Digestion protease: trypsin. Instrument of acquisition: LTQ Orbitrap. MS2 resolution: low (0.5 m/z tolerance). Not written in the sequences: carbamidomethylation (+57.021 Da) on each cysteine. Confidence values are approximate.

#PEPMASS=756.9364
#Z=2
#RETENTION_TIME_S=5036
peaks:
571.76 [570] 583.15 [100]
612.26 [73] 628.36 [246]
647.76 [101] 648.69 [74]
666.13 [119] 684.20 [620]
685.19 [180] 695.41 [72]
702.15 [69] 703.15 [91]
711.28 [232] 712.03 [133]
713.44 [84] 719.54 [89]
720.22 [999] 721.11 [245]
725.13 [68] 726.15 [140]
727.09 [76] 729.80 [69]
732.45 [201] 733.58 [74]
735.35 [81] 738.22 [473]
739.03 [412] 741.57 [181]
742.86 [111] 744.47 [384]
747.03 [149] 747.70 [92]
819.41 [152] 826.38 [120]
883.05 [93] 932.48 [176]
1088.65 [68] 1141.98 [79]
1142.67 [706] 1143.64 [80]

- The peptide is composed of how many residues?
  The peptide is 13 residues long.

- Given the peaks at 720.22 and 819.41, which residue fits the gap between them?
  The gap equals 99.19 and corresponds to valine (V), which has a residue mass of 99.07.

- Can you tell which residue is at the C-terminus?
  It is arginine (R).

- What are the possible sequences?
  SGILPILVHCLER[Label:13C(6)] (99%)

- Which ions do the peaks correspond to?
  y(9)++	571.76
y(4)	583.15
y(10)++	628.36
y(12)++	713.44
y(5)	720.22
y(5) 13C	721.11
y(6)	819.41
y(7)	932.48
y(9)	1142.67
y(9) 13C	1143.64

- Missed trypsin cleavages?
  The peptide contains none.